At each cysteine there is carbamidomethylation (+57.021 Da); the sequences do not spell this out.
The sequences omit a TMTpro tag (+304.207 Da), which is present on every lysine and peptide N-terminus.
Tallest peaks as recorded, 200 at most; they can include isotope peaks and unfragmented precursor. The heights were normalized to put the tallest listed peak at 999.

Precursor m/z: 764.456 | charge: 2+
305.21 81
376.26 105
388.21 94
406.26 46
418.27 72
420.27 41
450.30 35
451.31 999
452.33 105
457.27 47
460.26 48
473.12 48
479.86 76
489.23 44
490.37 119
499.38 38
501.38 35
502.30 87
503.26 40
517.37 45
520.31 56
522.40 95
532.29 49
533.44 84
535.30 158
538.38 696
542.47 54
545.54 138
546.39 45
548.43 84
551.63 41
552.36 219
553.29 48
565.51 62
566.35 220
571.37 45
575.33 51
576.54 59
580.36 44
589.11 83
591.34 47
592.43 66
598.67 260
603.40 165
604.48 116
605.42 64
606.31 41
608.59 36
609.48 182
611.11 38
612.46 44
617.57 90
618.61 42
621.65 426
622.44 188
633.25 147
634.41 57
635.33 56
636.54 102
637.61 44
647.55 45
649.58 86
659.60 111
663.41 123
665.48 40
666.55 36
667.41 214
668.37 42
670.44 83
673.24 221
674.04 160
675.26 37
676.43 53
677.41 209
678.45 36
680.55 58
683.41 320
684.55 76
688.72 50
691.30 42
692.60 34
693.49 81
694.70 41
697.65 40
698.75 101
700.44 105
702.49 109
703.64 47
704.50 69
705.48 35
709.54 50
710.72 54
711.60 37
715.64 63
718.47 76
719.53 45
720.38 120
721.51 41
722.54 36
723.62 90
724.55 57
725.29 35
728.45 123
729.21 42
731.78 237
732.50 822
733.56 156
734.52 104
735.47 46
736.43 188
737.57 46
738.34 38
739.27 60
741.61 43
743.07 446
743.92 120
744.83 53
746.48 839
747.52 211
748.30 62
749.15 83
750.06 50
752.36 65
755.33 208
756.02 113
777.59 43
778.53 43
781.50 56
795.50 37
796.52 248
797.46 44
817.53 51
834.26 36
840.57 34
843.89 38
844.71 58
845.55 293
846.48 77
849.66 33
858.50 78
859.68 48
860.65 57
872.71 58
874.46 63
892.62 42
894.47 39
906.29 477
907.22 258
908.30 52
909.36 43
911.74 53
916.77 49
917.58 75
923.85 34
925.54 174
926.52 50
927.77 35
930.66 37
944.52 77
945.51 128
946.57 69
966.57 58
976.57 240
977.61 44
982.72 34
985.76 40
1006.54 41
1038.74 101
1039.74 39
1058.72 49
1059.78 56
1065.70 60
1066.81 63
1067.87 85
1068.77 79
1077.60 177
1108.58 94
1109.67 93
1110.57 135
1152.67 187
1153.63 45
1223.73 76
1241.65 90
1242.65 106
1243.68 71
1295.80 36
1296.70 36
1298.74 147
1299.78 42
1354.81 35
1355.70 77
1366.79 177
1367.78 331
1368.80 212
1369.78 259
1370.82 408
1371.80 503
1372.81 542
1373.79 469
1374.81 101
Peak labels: y1 (451.31); y2 (552.36); y3 (683.41); y4 (796.52); y5 (925.54); y6 (1038.74); y7 (1152.67); b1 (376.26); b2 (490.37); b3 (603.40); b4 (732.50); b5 (845.55); b6 (976.57); b7 (1077.60); y4-H2O (778.53); precursor-H2O++ (755.33); y1 isotope (452.33); y2 isotope (553.29); y3 isotope (684.55); b4 isotope (733.56); y4 isotope (797.46); b5 isotope (846.48); y5 isotope (926.52); b6 isotope (977.61); y6 isotope (1039.74); y7 isotope (1153.63)
Proposed sequence: ANLEIMTK (99%)
Mods: only the fixed ones
Matched intensity: 22%
Cleavages seen: 7 of 7
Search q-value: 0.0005
Organism: Homo sapiens
Observed mass: 1526.897 Da
Residues the ladder does not order: none

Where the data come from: Source species: Homo sapiens. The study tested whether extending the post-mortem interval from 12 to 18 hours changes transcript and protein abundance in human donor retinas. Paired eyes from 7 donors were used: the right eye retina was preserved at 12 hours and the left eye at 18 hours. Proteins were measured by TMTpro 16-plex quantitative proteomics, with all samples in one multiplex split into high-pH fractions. The sample: material: retina (macular punch inferior to fovea); mixed in multiplex: post-mortem interval 12 h and 18 h, 7 donors; fraction: high pH fraction 29% acetonitrile. The proteins underwent trypsin digestion. Instrument: Orbitrap Eclipse, CID. Fragment tolerance: 0.5 m/z.